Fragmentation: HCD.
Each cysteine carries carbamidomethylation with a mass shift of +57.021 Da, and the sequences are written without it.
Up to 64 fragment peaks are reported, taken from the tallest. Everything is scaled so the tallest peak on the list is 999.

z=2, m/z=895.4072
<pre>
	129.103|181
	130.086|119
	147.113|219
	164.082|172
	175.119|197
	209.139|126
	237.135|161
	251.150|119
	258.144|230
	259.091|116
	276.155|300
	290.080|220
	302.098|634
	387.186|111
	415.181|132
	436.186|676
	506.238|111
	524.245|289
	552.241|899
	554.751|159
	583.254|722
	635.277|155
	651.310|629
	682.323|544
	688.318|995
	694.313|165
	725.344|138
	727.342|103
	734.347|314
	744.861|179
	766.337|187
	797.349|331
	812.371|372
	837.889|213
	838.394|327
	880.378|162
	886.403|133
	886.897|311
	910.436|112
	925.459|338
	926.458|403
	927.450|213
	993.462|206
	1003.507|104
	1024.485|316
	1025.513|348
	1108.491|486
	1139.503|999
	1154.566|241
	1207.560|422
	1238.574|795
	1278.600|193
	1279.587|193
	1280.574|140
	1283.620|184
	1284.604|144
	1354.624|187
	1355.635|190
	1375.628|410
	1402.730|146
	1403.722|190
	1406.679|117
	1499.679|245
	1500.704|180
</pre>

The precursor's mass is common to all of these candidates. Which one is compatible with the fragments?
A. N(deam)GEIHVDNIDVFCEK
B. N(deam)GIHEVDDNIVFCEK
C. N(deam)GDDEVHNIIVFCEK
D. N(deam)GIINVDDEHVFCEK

Chosen: A (N(deam)GEIHVDNIDVFCEK).

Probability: 99%
Assignments: y9 1139.503, y11++ 688.318, b5 552.241, y10 1238.574, y4 583.254, y3 436.186, b3 302.098, b6 651.310, y5 682.323, b10 1108.491, b11 1207.560, y11 1375.628, y6 797.349, y14++ 13C 838.394, y8 1024.485, precursor-NH3++ 886.897, y2 276.155, a5 524.245, y2-H2O 258.144, int CE 290.080, y1 147.113, y14++ 837.889, b9 993.462, b12 13C 1355.635, b7 766.337, b12 1354.624, y1-H2O 129.103, y12++ 744.861, b8 880.378, int HV 237.135, b10++ 554.751, precursor-H2O++ 886.403, b4 415.181, int HV-CO 209.139, int IH 251.150, y1-NH3 130.086, y7 910.436, a4 387.186